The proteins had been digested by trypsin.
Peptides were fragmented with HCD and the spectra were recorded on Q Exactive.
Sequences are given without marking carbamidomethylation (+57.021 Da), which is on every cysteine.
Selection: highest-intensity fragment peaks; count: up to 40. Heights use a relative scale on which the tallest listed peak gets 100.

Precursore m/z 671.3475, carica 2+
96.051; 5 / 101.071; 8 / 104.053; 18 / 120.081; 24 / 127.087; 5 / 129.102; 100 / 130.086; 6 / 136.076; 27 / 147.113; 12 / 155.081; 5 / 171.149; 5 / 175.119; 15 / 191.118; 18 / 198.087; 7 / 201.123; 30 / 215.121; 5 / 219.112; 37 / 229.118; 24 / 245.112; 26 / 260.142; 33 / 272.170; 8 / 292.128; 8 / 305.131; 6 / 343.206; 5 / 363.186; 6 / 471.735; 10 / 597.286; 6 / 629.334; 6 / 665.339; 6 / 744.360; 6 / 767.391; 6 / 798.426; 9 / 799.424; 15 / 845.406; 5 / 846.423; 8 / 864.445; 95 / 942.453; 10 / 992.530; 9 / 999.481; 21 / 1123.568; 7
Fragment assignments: y(1) 147.113; y(3) 363.186; y(5) 597.286; y(7) 767.391; y(8) 864.445; y(9) 992.530; y(10) 1123.568; b(2) 219.112; y(1)-H2O 129.102; y(1)-NH3 130.086; y(8)-H2O 846.423; a(2) 191.118; immonium M 104.053; immonium F 120.081
Leading candidate: FAMKPGLSFSEK
Conf.: firm, 99%
Formula: C62H96N14O17S | Precursor mass error: +0.4 ppm | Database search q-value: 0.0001 | Observed mass: 1340.680 Da | Residues whose order the peaks leave open: F1-A2, G6-L7, S8-F9, S10-E11